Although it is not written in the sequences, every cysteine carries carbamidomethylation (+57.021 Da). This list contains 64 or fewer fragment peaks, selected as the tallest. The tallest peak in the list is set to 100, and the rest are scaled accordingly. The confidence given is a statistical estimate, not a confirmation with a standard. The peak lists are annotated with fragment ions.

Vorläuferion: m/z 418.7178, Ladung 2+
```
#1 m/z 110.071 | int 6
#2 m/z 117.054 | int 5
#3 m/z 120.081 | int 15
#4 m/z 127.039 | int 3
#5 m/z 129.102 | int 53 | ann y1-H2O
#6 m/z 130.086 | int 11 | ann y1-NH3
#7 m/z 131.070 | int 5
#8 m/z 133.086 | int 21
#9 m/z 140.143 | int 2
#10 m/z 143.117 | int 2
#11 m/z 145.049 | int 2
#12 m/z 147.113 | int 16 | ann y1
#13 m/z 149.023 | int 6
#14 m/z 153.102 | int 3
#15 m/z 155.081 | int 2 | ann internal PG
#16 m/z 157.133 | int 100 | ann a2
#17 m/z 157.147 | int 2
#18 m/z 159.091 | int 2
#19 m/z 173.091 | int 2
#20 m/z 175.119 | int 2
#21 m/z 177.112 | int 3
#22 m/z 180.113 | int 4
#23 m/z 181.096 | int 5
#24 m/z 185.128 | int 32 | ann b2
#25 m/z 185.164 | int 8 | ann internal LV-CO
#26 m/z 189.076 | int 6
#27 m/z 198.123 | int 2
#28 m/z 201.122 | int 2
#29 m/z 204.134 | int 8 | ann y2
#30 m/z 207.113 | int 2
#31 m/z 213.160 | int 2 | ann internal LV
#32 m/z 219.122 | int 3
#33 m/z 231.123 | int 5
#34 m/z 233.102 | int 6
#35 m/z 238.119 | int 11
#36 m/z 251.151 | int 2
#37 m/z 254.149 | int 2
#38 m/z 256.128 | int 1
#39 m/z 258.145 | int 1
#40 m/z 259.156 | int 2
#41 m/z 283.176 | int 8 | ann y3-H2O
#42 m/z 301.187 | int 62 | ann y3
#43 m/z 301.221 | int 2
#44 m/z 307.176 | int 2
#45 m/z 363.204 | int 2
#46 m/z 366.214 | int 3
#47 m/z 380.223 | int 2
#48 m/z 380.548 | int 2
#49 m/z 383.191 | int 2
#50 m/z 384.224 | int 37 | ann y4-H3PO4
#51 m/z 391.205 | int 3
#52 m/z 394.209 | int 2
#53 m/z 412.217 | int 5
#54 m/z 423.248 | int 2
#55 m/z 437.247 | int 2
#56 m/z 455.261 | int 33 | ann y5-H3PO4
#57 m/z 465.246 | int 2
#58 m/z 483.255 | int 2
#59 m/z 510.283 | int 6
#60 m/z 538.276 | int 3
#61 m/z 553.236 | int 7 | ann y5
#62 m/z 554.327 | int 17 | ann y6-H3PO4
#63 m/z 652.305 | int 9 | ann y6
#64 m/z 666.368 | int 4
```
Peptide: ALVAT(ph)PGK
Est. probability: 99%
Elemental formula: C34H62N9O13P
Calculated mass: 835.4205 Da
Mass error: +0.7 ppm
Intensity explained: 69%
Source protein: Nucleolin (NCL, P19338)
Organism: Homo sapiens
Order not fixed by the main ion series: A1-L2, A4-T5

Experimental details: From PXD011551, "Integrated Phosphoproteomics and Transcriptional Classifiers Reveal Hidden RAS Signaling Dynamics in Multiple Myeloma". Organism(s): Homo sapiens. Cells lysed in guanidine HCl, trypsin digested, desalted on C18, phosphopeptides enriched by Fe3+-IMAC; nanoLC 3.5 h gradient on C18, Q Exactive Plus, data-dependent HCD, label-free. Recorded for this sample: health: multiple myeloma; strain: AMO-1; extract: phosphopeptide enrichment (Fe3+-IMAC). The protease used was trypsin. MS2 spectra: HCD, acquired on Q Exactive Plus.